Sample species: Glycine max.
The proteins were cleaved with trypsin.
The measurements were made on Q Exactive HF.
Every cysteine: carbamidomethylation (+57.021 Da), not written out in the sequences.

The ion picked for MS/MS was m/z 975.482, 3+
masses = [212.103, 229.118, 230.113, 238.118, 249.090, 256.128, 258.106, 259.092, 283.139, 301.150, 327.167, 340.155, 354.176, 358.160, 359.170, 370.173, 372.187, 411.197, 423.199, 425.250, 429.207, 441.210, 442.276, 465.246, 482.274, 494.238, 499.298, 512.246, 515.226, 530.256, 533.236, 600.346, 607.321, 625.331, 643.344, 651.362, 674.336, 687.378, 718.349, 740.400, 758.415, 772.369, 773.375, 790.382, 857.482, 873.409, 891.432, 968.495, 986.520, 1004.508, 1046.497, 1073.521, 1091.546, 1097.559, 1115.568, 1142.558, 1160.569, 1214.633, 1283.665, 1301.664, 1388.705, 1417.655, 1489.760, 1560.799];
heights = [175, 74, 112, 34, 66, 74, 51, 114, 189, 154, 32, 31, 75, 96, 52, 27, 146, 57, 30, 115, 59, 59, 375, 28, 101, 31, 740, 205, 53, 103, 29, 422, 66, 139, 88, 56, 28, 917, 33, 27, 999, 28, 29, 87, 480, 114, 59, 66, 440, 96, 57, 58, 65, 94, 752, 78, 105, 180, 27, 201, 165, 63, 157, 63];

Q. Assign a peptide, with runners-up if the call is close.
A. AASAAGTIM[Oxidation]TLSSWATSSVEEVASTGPGIR
How sure: 99%

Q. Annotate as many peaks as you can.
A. [(212.103, "b3-H2O"), (229.118, "internal VE"), (230.113, "b3"), (238.118, "internal TGP-H2O"), (249.090, "internal M[Oxidation]T"), (256.128, "internal TGP"), (259.092, "internal EE"), (283.139, "b4-H2O"), (301.150, "b4"), (354.176, "b5-H2O"), (358.160, "internal VEE"), (359.170, "internal WAT"), (372.187, "b5"), (411.197, "b6-H2O"), (425.250, "y4-NH3"), (429.207, "b6"), (442.276, "y4"), (482.274, "y5-NH3"), (499.298, "y5"), (512.246, "b7-H2O"), (530.256, "b7"), (600.346, "y6"), (625.331, "b8-H2O"), (643.344, "b8"), (687.378, "y7"), (740.400, "y8-H2O"), (758.415, "y8"), (772.369, "b9-H2O"), (773.375, "b9-H2O 13C"), (790.382, "b9"), (857.482, "y9"), (873.409, "b10-H2O"), (891.432, "b10"), (986.520, "y10"), (1004.508, "b11"), (1073.521, "b12-H2O"), (1091.546, "b12"), (1097.559, "y11-H2O"), (1115.568, "y11"), (1160.569, "b13-H2O"), (1214.633, "y12"), (1283.665, "y13-H2O"), (1301.664, "y13"), (1388.705, "y14"), (1417.655, "b15-H2O"), (1489.760, "y15"), (1560.799, "y16")]

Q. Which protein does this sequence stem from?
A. (S)-2-hydroxy-acid oxidase (LOC100170730, I1MJ29), residues 95 to 124 (shared; other genes: 3).

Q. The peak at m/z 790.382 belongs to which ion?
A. The peak at m/z 790.382 belongs to b9, i.e. the first 9 residues (AASAAGTIM), charge 1+.

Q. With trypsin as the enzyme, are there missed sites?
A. No site was missed.